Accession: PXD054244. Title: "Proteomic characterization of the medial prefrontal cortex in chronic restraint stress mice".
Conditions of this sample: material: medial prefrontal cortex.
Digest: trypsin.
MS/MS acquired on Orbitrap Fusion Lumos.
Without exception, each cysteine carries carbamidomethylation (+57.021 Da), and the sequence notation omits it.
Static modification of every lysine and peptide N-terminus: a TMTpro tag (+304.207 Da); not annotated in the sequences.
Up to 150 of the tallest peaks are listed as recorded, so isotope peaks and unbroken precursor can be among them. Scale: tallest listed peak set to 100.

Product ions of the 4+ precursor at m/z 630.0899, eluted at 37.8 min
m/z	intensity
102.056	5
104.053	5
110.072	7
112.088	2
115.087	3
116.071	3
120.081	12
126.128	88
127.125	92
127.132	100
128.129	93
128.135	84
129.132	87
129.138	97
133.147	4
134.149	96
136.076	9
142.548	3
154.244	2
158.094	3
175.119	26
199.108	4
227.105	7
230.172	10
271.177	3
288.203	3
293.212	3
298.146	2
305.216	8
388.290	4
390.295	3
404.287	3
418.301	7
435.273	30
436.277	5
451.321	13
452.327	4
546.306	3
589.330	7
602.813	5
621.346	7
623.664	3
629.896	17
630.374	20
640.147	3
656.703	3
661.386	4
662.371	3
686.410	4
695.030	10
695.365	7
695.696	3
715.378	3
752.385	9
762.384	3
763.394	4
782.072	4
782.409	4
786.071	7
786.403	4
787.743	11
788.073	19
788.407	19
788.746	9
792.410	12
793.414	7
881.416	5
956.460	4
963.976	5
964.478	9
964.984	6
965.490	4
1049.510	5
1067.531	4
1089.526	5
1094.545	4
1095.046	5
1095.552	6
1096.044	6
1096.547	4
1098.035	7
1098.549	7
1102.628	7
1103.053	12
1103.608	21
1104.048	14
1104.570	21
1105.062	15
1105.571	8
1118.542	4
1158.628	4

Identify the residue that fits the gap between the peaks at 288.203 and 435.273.
Between the peaks lies a gap of 147.070, matching phenylalanine (F), for which the residue mass is 147.068.

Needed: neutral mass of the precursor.
2516.330 Da, which is the difference m/z − 1.00728 multiplied by 4.

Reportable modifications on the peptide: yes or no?
None to report.

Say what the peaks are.
y(1) +R at 175.119 | y(2) +L at 288.203 | y(3) +F at 435.273 | y(5) +AD at 621.346 | y(6) +M at 752.385 | y(7) +E at 881.416 | b(1) +L at 418.301 | b(7) 2+ at 602.813 | b(8) 3+ +K at 546.306 | b(9) 3+ +E at 589.330 | b(12) 3+ +MAD at 695.030 | y(1)-NH3 at 158.094 | y(2)-NH3 at 271.177 | y(13)-NH3 2+ at 963.976 | b(3)-NH3 at 686.410 | E immonium at 102.056 | M immonium at 104.053 | R-NH3 immonium at 112.088 | F immonium at 120.081 | cleaved tag at 305.216 | reporter ion at 126.128 | reporter ion at 127.125 | reporter ion at 127.132 | reporter ion at 128.129 | reporter ion at 128.135 | reporter ion at 129.132 | reporter ion at 129.138 | reporter ion at 133.147 | reporter ion at 134.149 | y(3) isotope at 436.277 | b(12) 3+ isotope at 695.365 | b(12) 3+ 2nd isotope at 695.696 | y(13)-NH3 2+ isotope at 964.478 | y(13)-NH3 2+ 2nd isotope at 964.984 | y(13)-NH3 2+ 3rd isotope at 965.490

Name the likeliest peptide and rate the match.
LREQEEDKEMADFLR (0.99)

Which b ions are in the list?
b1, b7, b8, b9 and b12.